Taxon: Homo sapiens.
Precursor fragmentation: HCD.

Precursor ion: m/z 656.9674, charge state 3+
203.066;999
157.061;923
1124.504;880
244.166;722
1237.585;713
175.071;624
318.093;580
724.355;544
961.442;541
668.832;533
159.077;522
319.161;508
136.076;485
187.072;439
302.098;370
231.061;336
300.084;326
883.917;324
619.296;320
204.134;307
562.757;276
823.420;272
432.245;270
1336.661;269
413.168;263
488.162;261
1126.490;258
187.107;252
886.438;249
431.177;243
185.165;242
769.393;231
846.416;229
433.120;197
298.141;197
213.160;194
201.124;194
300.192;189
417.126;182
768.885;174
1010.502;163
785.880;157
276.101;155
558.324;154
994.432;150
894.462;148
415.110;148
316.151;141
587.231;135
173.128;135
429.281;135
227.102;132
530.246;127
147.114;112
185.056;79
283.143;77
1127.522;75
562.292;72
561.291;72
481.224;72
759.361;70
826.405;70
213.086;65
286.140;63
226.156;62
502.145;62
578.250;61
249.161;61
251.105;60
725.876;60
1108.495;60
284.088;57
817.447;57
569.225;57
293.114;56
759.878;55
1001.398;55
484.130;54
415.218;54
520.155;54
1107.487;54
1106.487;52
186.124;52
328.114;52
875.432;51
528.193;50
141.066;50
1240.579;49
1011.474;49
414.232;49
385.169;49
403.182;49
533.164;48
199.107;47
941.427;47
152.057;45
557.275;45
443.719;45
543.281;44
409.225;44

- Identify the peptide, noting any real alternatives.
  SDDDSIVLYDC[+57.0215]QEGKPK (prob. 0.99)

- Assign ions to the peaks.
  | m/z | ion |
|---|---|
| 147.114 | y1 +K |
| 244.166 | y2 +P |
| 429.281 | y4 +GK |
| 558.324 | y5 +E |
| 846.416 | y7 +C[+57.0215]Q |
| 961.442 | y8 +D |
| 481.224 | y8++ |
| 1124.504 | y9 +Y |
| 562.757 | y9++ |
| 1237.585 | y10 +L |
| 619.296 | y10++ |
| 1336.661 | y11 +V |
| 668.832 | y11++ |
| 768.885 | y13++ +SI |
| 826.405 | y14++ +D |
| 883.917 | y15++ +D |
| 941.427 | y16++ +D |
| 203.066 | b2 +SD |
| 318.093 | b3 +D |
| 433.120 | b4 +D |
| 520.155 | b5 +S |
| 226.156 | y2-H2O |
| 1106.487 | y9-H2O |
| 1107.487 | y9-NH3 |
| 759.878 | y13-H2O++ |
| 185.056 | b2-H2O |
| 300.084 | b3-H2O |
| 415.110 | b4-H2O |
| 502.145 | b5-H2O |
| 175.071 | a2 |
| 159.077 | internal EG-CO |
| 173.128 | internal SI-CO |
| 185.165 | internal IV-CO |
| 186.124 | internal GK |
| 187.072 | internal EG |
| 201.124 | internal SI |
| 213.160 | internal IV |
| 231.061 | internal DD |
| 298.141 | internal DSI-H2O |
| 300.192 | internal SIV |
| 316.151 | internal DSI |
| 415.218 | internal DSIV |
| 431.177 | internal DDSI |
| 533.164 | internal DC[+57.0215]QE |
| 136.076 | imm. Y |
| 769.393 | y13++ iso1 |
| 1108.495 | y9-NH3 iso1 |

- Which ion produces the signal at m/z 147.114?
  Assignment for m/z 147.114: y1, i.e. the last residue (K), charge 1+.

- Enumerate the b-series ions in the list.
  b2, b3, b4 and b5.